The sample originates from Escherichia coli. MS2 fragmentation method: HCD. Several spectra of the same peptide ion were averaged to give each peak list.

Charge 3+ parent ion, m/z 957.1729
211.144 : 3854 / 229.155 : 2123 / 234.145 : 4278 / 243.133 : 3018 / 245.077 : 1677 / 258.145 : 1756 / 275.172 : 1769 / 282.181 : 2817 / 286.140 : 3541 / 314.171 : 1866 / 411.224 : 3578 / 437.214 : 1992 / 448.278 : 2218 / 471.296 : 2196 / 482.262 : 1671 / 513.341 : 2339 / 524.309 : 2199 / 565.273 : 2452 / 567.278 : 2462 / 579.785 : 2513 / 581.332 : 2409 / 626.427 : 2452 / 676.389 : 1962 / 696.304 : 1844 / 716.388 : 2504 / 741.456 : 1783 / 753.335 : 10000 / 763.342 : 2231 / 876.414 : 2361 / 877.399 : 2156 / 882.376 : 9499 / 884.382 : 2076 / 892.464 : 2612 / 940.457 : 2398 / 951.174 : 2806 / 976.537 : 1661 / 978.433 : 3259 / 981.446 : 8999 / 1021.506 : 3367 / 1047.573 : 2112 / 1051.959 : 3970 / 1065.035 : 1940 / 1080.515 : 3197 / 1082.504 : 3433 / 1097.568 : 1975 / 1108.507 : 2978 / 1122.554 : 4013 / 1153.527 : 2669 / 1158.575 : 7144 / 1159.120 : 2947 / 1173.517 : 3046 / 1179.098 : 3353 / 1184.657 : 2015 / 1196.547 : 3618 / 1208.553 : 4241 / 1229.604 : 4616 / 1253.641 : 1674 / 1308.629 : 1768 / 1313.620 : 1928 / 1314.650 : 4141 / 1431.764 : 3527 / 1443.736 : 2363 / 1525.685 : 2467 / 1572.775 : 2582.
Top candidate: KLASLIDTIDNIETLAHETDVETLSK
Chance of being right: 0.99
PTMs: none; Chemical formula: C124H209N31O46; Monoisotopic mass: 2868.4968 Da; Explained intensity: 30%; Bond coverage: 13 of 25
Ion assignments:
m/z 234.15: y2
m/z 448.28: y4
m/z 513.34: b5
m/z 579.79: y10++
m/z 626.43: b6
m/z 676.39: y6
m/z 741.46: b7
m/z 892.46: y8
m/z 951.17: p-H2O+++
m/z 1021.51: y9
m/z 1065.04: y19++
m/z 1097.57: b20++
m/z 1122.55: y20++
m/z 1158.58: y10
m/z 1179.10: y21++
m/z 1184.66: b11
m/z 1229.60: y11
m/z 1253.64: b23-NH3++
m/z 1443.74: y13
m/z 1572.78: y14